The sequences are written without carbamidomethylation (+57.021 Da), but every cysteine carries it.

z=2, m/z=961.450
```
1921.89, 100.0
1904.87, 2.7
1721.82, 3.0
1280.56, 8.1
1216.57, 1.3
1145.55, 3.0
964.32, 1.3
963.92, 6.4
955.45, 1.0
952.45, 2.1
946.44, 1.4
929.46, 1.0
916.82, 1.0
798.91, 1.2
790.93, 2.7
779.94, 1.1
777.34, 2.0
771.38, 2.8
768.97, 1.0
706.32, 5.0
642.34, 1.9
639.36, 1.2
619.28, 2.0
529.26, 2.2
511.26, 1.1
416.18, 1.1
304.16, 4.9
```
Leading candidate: AESQLLECK[hydroxyisobutyryl]ASWEER - 90%
Molecular formula: C81H128N22O30S | Calculated mass: 1920.8887 Da | Matched intensity: 86% | Protein match: Nucleoprotein TPR (Tpr, F6ZDS4) | Protein positions: 1194-1208 | Protein's organism: Mus musculus | Precursor neutral mass: 1920.885 Da | Stretches of unproven order: A1-E2, S3-Q4, C8-K9, W12-E13, E14-R15
Peaks accounted for:
y2 304.16
y4 619.28
y5 706.32
y6 777.34
y9 1280.56
y13 1721.82
b4 416.18
b5 529.26
b6 642.34
b7 771.38
b9 1145.55
b10 1216.57
b5-H2O 511.26
prec-H2O++ 952.45
prec 1921.89

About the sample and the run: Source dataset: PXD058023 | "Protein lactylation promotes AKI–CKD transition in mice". Organism of origin: Mus musculus. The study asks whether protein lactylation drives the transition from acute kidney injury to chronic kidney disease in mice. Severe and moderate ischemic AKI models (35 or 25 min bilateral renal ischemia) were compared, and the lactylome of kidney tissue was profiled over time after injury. Sample conditions: material: kidney. Cleavage enzyme: trypsin. Data acquired on timsTOF Pro. Multiply charged fragments may be listed at their singly charged m/z, since the data were charge-deconvoluted.